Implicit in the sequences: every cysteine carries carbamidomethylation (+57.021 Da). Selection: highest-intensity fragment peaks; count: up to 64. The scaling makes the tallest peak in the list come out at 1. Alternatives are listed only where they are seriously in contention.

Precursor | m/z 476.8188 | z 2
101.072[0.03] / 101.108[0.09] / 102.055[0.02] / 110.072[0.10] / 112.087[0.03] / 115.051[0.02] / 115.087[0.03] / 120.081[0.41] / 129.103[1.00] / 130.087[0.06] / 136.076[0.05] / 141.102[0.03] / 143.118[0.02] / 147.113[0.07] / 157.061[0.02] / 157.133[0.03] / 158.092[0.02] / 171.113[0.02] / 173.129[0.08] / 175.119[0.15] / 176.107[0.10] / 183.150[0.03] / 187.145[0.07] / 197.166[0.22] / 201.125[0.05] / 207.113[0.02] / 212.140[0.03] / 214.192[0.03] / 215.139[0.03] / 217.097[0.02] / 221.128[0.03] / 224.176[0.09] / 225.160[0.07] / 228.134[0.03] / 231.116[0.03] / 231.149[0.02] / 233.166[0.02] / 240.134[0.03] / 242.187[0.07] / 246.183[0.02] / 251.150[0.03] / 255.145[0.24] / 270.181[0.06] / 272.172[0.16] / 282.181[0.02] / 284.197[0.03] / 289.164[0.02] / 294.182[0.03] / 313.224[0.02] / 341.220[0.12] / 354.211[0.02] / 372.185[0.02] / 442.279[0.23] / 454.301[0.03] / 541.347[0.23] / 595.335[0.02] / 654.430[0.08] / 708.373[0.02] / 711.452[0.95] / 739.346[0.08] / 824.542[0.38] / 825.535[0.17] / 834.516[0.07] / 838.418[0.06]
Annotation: 175.119 = y1 +R, 272.172 = y2 +P, 442.279 = y4 +AV, 541.347 = y5 +V, 654.430 = y6 +L, 711.452 = y7 +G, 824.542 = y8 +L, 242.187 = b2 +KL, 158.092 = y1-NH3, 255.145 = y2-NH3, 354.211 = y3-NH3, 224.176 = b2-H2O, 225.160 = b2-NH3, 282.181 = b3-NH3, 101.108 = a1, 214.192 = a2, 143.118 = internal LG-CO, 171.113 = internal LG, 270.181 = internal GLV, 284.197 = internal LGL, 341.220 = internal GLVA, 112.087 = immonium R-NH3
Peptide candidates: {"KLGLVAVPR": "99%"}
Mods: none
Elemental formula: C44H81N13O10
Calculated monoisotopic mass: 951.6229 Da
Precursor mass error: +0.1 ppm
Explained intensity: 49%
Cleavages seen: 7 of 8
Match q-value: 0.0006
Organism: Neurospora crassa

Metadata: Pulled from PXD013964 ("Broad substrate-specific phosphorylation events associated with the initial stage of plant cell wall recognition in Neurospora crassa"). Organism: Neurospora crassa. Recorded for this sample: strain: FGSC 2489; genotype: wild type; medium: Vogel's salts, pre-grown on 2% sucrose; treatment: D-xylose; dose: 2 mM; time: 2 minute. The peptides result from digestion with trypsin. The mass spectrometer used for acquisition was Q Exactive.